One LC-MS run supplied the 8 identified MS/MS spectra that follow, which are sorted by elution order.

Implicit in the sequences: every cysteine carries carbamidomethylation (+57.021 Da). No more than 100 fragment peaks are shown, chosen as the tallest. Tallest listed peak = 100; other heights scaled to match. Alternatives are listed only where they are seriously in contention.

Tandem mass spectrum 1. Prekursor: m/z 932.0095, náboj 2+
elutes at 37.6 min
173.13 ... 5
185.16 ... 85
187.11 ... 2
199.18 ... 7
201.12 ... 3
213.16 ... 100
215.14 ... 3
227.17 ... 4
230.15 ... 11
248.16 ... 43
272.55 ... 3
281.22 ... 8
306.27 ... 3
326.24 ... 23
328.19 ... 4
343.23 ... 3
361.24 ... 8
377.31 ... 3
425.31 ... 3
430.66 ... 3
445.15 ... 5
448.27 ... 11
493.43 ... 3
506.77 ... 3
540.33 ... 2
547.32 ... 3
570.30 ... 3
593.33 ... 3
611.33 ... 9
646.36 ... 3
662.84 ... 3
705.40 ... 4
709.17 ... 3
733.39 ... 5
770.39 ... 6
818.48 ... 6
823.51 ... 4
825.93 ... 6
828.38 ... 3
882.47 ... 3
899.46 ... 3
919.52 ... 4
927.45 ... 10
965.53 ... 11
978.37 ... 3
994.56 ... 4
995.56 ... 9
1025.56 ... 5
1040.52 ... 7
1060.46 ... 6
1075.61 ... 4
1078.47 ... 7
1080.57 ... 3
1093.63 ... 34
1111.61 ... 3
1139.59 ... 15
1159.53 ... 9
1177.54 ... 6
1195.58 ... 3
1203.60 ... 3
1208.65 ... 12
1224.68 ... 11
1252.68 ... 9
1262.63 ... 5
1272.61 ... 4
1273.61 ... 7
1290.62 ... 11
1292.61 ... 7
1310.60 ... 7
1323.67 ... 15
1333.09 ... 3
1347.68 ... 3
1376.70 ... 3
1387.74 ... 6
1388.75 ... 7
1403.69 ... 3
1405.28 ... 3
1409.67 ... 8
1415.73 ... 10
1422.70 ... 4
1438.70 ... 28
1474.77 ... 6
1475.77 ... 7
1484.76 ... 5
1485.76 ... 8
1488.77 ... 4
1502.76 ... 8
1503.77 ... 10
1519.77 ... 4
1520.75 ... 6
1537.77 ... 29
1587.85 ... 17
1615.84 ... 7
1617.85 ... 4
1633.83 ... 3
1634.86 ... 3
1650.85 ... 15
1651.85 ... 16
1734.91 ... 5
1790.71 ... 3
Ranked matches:
  VLIVDDDVRNIYSLTK [99%]
Modifications: none
Monoisotopic mass: 1862.0149 Da
Mass error: -5.6 ppm
Protein match: histidine kinase (Fjoh_3354, A5FEK4)
Peaks accounted for: {"y2": 248.16, "y3": 361.24, "y4": 448.27, "y5": 611.33, "y8": 994.56, "y9": 1093.63, "y9++": 547.32, "y10": 1208.65, "y11": 1323.67, "y12": 1438.70, "y13": 1537.77, "y14": 1650.85, "y14++": 825.93, "y15++": 882.47, "b2": 213.16, "b3": 326.24, "b4": 425.31, "b5": 540.33, "b7": 770.39, "b9": 1025.56, "b10": 1139.59, "b10++": 570.30, "b11": 1252.68, "b12": 1415.73, "b13": 1502.76, "b14": 1615.84, "y2-H2O": 230.15, "y3-H2O": 343.23, "y5-H2O": 593.33, "y9-H2O": 1075.61, "y13-H2O": 1519.77, "y13-NH3": 1520.75, "y14-NH3": 1633.83, "b13-H2O": 1484.76, "b13-NH3": 1485.76, "a2": 185.16, "a11": 1224.68, "a12": 1387.74, "a13": 1474.77, "a14": 1587.85, "internal-SL-CO": 173.13, "internal-LI-CO": 199.18, "internal-SL": 201.12, "internal-LT": 215.14, "internal-LI": 227.17, "internal-IVD": 328.19, "internal-VDDD": 445.15, "a12 isotope": 1388.75, "a13 isotope": 1475.77, "b13 isotope": 1503.77, "y14 isotope": 1651.85}

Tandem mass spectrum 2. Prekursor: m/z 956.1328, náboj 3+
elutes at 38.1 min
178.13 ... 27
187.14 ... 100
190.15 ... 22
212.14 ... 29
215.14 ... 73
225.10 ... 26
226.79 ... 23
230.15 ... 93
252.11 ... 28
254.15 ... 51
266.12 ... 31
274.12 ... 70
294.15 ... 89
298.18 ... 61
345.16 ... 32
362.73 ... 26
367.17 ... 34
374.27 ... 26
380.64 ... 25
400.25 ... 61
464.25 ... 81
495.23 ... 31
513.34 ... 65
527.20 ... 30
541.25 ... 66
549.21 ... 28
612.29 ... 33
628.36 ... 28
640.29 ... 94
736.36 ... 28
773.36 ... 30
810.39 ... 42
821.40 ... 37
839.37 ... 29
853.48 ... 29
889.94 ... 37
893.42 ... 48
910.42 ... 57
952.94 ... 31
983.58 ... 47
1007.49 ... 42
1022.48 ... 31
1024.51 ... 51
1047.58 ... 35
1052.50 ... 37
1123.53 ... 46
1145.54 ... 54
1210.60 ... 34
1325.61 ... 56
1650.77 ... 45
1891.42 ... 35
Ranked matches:
  ICASHAGLTLGEDGATHQILEDIGLM[Oxidation]K [99%]
Modifications: oxidation on M26
Monoisotopic mass: 2865.4001 Da
Mass error: -8.2 ppm
Protein match: Transketolase, central region (Fjoh_0049, A5FNX8)
Peaks accounted for: {"y2": 294.15, "y4": 464.25, "y7": 821.40, "y9": 1047.58, "y16++": 893.42, "b2": 274.12, "b3": 345.16, "b6": 640.29, "b8": 810.39, "b10": 1024.51, "b12": 1210.60, "b13": 1325.61, "b18++": 910.42, "b22++": 1145.54, "y2-CH4SO": 230.15, "y4-CH4SO": 400.25, "y5-CH4SO": 513.34, "y6-CH4SO": 628.36, "y9-CH4SO": 983.58, "a6": 612.29, "internal-HAG": 266.12, "internal-THQ": 367.17}

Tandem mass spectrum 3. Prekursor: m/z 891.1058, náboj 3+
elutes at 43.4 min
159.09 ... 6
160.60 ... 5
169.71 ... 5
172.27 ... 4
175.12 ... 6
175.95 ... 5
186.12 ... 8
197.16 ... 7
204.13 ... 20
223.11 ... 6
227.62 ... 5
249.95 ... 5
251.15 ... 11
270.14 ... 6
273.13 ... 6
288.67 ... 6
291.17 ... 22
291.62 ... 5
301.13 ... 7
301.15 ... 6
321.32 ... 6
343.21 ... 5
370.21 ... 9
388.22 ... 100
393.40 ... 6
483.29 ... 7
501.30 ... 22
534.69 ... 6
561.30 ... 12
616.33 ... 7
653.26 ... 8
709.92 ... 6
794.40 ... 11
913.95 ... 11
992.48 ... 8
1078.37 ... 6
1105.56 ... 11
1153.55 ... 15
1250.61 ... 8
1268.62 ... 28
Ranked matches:
  KLGFDWASSLYHLSYGMVDLPSGK [90%]
Modifications: none
Monoisotopic mass: 2670.3152 Da
Mass error: -7.3 ppm
Protein match: Arginine--tRNA ligase (argS, A5FND6)
Peaks accounted for: {"y2": 204.13, "y3": 291.17, "y4": 388.22, "y5": 501.30, "y6": 616.33, "y11": 1153.55, "b5": 561.30, "b9": 992.48, "b10": 1105.56, "b11": 1268.62, "y2-H2O": 186.12, "y4-H2O": 370.21, "y5-H2O": 483.29, "b11-H2O": 1250.61, "b14-H2O++": 794.40, "internal-HL": 251.15, "internal-YH-CO": 273.13, "internal-YH": 301.13, "imm. W": 159.09}

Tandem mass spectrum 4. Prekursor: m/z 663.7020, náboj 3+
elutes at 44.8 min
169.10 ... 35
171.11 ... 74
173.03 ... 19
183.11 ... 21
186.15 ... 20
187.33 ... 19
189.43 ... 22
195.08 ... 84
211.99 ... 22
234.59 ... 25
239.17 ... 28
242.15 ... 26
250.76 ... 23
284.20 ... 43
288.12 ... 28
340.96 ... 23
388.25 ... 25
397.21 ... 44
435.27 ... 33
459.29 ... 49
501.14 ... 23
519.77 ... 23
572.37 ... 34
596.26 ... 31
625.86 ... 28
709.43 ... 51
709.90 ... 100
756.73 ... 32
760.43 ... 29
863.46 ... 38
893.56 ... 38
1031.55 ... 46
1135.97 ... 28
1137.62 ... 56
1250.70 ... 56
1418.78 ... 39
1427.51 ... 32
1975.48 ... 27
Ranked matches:
  LGLADTPALDEAIHLALQK [99%]
Modifications: none
Monoisotopic mass: 1988.0942 Da
Mass error: -5.1 ppm
Protein match: DUF2853 family protein (Fjoh_2782, A5FG68)
Peaks accounted for: {"y3": 388.25, "y4": 459.29, "y5": 572.37, "y6": 709.43, "y8": 893.56, "y10": 1137.62, "y11": 1250.70, "y11++": 625.86, "y13": 1418.78, "y13++": 709.90, "y14++": 760.43, "b2": 171.11, "b3": 284.20, "internal-PA": 169.10, "internal-LQ": 242.15, "internal-ADT": 288.12, "internal-PALD": 397.21, "internal-AIHL": 435.27}

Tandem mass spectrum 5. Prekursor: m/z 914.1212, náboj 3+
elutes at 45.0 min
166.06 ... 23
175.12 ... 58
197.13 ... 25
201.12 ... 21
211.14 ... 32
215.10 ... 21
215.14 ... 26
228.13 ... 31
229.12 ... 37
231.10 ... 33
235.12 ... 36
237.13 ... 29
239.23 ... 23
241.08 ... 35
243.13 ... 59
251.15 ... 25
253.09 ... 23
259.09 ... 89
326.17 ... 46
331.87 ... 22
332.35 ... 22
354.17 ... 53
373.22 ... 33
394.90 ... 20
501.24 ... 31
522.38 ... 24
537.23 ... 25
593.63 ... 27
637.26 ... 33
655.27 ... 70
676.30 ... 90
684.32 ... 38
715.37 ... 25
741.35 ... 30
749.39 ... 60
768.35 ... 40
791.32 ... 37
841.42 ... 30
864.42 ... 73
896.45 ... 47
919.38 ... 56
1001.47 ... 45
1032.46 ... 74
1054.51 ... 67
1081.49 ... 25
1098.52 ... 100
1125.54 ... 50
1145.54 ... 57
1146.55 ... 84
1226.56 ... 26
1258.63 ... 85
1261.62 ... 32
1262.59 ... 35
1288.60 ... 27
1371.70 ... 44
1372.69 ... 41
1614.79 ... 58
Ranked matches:
  EEIEVADLNINEILLLQDGHCFR [90%]
Modifications: only the fixed ones
Monoisotopic mass: 2739.3538 Da
Mass error: -4.4 ppm
Protein match: Transcriptional regulator, LysR family (Fjoh_4767, A5FAK2)
Peaks accounted for: {"y1": 175.12, "y5": 676.30, "y6": 791.32, "y7": 919.38, "y8": 1032.46, "y9": 1145.54, "y10": 1258.63, "y11": 1371.70, "y13": 1614.79, "b2": 259.09, "b2-H2O": 241.08, "b3-H2O": 354.17, "a2": 231.10}

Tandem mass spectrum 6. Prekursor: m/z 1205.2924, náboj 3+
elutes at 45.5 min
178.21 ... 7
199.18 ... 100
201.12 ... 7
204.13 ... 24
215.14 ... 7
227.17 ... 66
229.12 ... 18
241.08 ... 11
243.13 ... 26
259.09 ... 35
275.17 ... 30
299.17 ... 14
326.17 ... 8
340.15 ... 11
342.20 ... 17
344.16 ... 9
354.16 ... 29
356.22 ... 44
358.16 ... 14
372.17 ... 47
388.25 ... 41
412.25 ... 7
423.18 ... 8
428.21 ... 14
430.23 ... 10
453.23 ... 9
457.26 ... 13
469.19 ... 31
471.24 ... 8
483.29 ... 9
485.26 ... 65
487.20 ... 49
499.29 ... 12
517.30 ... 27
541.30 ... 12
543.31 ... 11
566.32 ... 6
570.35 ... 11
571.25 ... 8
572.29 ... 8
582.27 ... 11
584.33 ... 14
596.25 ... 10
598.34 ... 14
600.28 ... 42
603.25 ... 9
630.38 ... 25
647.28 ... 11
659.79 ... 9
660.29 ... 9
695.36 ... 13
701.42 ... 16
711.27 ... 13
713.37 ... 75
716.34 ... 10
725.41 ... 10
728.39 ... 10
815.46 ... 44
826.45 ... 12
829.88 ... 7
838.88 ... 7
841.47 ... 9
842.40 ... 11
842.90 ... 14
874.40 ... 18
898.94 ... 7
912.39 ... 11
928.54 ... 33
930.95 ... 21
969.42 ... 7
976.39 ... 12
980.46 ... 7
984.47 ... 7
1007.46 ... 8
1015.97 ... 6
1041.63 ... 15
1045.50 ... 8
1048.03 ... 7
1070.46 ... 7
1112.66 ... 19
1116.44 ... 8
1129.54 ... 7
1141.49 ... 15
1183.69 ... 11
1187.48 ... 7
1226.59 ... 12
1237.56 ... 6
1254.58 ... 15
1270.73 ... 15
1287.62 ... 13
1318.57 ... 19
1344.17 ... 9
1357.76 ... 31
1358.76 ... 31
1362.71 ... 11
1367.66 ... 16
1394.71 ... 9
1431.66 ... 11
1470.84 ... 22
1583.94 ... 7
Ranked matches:
  LIEELDIPVM[Oxidation]HDDQHGTAIISSAALINALELAGK [99%]
Modifications: oxidation on M10
Monoisotopic mass: 3612.8709 Da
Mass error: -4.3 ppm
Protein match: Malate dehydrogenase (Oxaloacetate-decarboxylating) (NADP(+))., Phosphate acetyltransferase (Fjoh_1651, A5FJD9)
Peaks accounted for: {"y2": 204.13, "y3": 275.17, "y4": 388.25, "y5": 517.30, "y6": 630.38, "y7": 701.42, "y8": 815.46, "y9": 928.54, "y10": 1041.63, "y11": 1112.66, "y12": 1183.69, "y13": 1270.73, "y14": 1357.76, "y15": 1470.84, "y16": 1583.94, "y27++": 1394.71, "b2": 227.17, "b3": 356.22, "b4": 485.26, "b5": 598.34, "b6": 713.37, "b7": 826.45, "b17++": 980.46, "b18++": 1015.97, "y5-H2O": 499.29, "y27-CH4SO++": 1362.71, "b6-H2O": 695.36, "b18-NH3++": 1007.46, "a2": 199.18, "a4": 457.26, "a5": 570.35, "internal-IS": 201.12, "internal-IE-CO": 215.14, "internal-LD": 229.12, "internal-EE-H2O": 241.08, "internal-IE": 243.13, "internal-EE": 259.09, "internal-INA": 299.17, "internal-DIP": 326.17, "internal-ELD-H2O": 340.15, "internal-LDI": 342.20, "internal-PVM[Oxidation]": 344.16, "internal-IEE-H2O": 354.16, "internal-ELD": 358.16, "internal-IEE": 372.17, "internal-ALIN": 412.25, "internal-NALE": 428.21, "internal-ELDI": 471.24, "internal-EELD": 487.20, "internal-PVM[Oxidation]HD": 596.25, "internal-PVM[Oxidation]HDD": 711.27, "y14 isotope": 1358.76}

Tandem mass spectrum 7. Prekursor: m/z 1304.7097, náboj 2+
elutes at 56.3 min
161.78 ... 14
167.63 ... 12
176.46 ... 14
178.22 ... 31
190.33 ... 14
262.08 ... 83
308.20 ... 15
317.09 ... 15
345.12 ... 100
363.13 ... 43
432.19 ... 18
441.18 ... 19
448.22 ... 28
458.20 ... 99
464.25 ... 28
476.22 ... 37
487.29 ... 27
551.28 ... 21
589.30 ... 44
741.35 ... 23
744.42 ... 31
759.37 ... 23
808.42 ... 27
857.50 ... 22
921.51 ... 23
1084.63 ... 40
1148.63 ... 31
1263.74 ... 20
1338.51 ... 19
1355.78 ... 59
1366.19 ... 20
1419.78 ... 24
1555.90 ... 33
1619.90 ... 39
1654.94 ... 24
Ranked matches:
  NM[Oxidation]TIISTLVSLGTLGGLLGTVSGM[Oxidation]IK [90%]
Modifications: oxidation on M2 and oxidation on M24
Monoisotopic mass: 2607.4227 Da
Mass error: -6.8 ppm
Protein match: MotA/TolQ/ExbB proton channel (Fjoh_0493, A5FMP4)
Peaks accounted for: {"y4": 464.25, "y5": 551.28, "y8": 808.42, "y9": 921.51, "y12": 1148.63, "y15": 1419.78, "y17": 1619.90, "b2": 262.08, "b3": 363.13, "b4": 476.22, "b5": 589.30, "y5-CH4SO": 487.29, "y8-CH4SO": 744.42, "y9-CH4SO": 857.50, "y12-CH4SO": 1084.63, "y15-CH4SO": 1355.78, "y17-CH4SO": 1555.90, "b3-H2O": 345.12, "b4-H2O": 458.20, "b7-H2O": 759.37, "a4": 448.22}

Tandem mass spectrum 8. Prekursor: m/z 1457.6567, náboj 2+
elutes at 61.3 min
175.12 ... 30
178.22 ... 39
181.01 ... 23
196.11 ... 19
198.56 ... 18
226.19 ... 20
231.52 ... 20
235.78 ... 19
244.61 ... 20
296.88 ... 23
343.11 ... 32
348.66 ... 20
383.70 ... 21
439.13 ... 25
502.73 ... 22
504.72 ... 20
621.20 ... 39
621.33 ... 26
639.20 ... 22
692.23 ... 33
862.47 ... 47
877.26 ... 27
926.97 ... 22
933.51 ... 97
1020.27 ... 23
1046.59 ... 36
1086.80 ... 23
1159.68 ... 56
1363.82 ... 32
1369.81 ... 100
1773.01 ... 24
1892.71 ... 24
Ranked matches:
  [Gln->pyro-Glu]-QACYDAM[Oxidation]NDDFNTPILIAQLFEAVR [90%]
Modifications: cyclisation to pyroglutamate on the N-terminus and oxidation on M7
Monoisotopic mass: 2913.3313 Da
Mass error: -11.1 ppm
Protein match: Cysteine--tRNA ligase (cysS, A5FHM5)
Peaks accounted for: {"y1": 175.12, "y5": 621.33, "y7": 862.47, "y8": 933.51, "y9": 1046.59, "y10": 1159.68, "y12": 1369.81, "b3": 343.11, "b5": 621.20, "b6": 692.23, "internal-CYD": 439.13}

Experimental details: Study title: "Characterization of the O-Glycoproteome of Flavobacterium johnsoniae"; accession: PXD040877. The analysed material came from Flavobacterium johnsoniae UW101. Recorded for this sample: strain: UW101; material: soluble fraction; extract: SDS-PAGE gel bands, trypsin digest. Digestion of the proteins employed trypsin. Mass spectrometer: Orbitrap Fusion Lumos.